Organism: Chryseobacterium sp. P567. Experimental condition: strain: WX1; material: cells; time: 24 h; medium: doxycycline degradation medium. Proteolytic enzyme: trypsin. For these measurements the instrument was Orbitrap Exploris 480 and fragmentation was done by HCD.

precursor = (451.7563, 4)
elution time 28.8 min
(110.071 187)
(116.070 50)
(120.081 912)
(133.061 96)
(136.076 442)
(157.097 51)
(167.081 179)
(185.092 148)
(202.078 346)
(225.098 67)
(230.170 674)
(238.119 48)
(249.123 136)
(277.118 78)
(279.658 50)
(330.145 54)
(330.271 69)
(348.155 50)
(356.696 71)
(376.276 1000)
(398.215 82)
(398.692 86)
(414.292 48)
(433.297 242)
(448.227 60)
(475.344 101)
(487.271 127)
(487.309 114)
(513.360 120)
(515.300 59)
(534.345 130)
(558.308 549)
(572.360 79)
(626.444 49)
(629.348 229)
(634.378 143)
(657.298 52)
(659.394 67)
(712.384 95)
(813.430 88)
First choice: FEK[TMT6plex]PSYFSNVK[TMT6plex], moderate, 65%; something unlisted, very low, 35%
Annotated peaks: y1 +K[TMT6plex] at 376.276 | y2 +V at 475.344 | b2 +FE at 277.118 | b3 +K[TMT6plex] at 634.378 | y3-NH3 at 572.360 | y4-NH3 at 659.394 | a2 at 249.123 | PS-CO internal at 157.097 | PS-H2O internal at 167.081 | PS internal at 185.092 | PSY-H2O internal at 330.145 | PSY internal at 348.155 | EK[TMT6plex] internal at 487.309 | imm(F) at 120.081 | imm(Y) at 136.076 | whole tag at 230.170